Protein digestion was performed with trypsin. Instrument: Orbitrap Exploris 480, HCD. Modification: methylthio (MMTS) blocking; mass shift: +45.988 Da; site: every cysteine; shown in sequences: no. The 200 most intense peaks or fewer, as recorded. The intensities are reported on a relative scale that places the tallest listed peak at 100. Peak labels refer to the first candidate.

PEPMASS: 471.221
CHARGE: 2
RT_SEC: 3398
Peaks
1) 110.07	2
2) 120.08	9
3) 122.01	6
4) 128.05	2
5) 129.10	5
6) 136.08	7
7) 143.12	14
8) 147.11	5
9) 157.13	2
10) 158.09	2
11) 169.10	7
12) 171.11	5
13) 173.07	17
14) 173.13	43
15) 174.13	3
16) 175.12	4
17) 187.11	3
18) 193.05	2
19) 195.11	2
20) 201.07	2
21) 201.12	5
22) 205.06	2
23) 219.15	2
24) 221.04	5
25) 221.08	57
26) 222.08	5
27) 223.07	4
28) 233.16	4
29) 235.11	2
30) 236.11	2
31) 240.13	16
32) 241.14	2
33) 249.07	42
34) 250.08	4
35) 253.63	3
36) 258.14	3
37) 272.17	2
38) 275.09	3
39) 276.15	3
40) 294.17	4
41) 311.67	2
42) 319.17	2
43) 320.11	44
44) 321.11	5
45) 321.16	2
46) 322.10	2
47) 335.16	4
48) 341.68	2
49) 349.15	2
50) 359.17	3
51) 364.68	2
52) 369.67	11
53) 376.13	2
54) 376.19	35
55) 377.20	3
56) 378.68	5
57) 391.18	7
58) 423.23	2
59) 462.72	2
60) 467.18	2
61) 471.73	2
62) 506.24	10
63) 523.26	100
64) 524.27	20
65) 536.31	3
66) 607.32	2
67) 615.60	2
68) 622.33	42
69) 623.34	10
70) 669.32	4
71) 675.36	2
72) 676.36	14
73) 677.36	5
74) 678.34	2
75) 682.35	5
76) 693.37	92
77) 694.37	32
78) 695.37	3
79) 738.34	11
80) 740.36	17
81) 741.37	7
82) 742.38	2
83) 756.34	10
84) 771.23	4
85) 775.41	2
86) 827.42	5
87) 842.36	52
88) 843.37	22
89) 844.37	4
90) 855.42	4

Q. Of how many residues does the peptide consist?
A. A total of 9 residues.

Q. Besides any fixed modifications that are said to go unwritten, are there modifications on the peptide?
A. No, nothing to report.

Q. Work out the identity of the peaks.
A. 175.12 y1+ +R | 319.17 y3+ +GS | 376.19 y4+ +G | 523.26 y5+ +F | 622.33 y6+ +V | 311.67 y6++ | 693.37 y7+ +A | 842.36 y8+ +C | 249.07 b2+ +VC | 320.11 b3+ +A | 158.09 y1-NH3+ | 359.17 y4-NH3+ | 506.24 y5-NH3+ | 675.36 y7-H2O+ | 221.08 a2+ | 143.12 internal AV-CO | 171.11 internal AV | 193.05 internal CA-CO | 221.04 internal CA | 349.15 internal FGGS | 467.18 internal CAVF | 120.08 imm F | 222.08 a2+ iso1 | 250.08 b2+ iso1 | 321.11 b3+ iso1 | 377.20 y4+ iso1 | 524.27 y5+ iso1 | 623.34 y6+ iso1 | 694.37 y7+ iso1 | 695.37 y7+ iso2 | 843.37 y8+ iso1 | 844.37 y8+ iso2

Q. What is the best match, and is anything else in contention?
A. {"VCAVFGGSR": 0.99}
Probably mixed in: SLGM[+15.9949]IFEK (2+, m/z 470.74): 147.11 y1+ | 201.12 b2+ | 258.14 b3+ | 276.15 y2+ | 423.23 y3+ | 536.31 y4+ | 740.36 y6+